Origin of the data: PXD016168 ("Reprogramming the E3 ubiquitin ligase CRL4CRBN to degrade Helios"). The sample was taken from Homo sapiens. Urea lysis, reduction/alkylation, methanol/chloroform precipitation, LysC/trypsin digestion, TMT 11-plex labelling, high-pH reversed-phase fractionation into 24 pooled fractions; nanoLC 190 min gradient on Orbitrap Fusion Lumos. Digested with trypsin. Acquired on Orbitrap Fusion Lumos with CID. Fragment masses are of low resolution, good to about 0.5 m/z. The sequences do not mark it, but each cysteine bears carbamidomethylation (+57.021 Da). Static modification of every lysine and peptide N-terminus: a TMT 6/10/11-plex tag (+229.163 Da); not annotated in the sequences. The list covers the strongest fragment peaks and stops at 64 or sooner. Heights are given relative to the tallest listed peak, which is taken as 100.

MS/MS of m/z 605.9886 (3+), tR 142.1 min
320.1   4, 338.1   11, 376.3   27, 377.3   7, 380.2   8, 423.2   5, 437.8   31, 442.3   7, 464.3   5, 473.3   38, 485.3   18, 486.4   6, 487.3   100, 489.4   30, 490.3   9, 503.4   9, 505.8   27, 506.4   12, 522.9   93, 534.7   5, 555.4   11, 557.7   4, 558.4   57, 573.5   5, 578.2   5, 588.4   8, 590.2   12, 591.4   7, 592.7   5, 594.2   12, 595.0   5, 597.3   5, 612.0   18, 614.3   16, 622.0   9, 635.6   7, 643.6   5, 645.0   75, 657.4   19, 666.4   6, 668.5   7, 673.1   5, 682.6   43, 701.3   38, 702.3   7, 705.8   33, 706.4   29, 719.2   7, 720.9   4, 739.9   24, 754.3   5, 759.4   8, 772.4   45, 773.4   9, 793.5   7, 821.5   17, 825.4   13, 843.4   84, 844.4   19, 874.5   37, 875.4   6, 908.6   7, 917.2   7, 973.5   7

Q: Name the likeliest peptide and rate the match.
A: IVIGM(+15.99)DVAASEFYR (99%)

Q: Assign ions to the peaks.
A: 487.3 [b7(2+)], 522.9 [b8(2+)], 843.4 [y7], 558.4 [b9(2+)], 772.4 [y6], 701.3 [y5], 874.5 [b6], 739.9 [b12(2+)], 657.4 [b11-H2O(2+)], 844.4 [y7+i], 485.3 [y3], 821.5 [b13(2+)], 614.3 [y4], 825.4 [y7-H2O], 555.4 [b3], 338.1 [y2], 773.4 [y6+i], 380.2 [b5(2+)], 759.4 [b5], 702.3 [y5+i], 442.3 [b2], 973.5 [b7], 875.4 [b6+i], 666.4 [b11(2+)], 486.4 [y3+i], 754.3 [y6-H2O]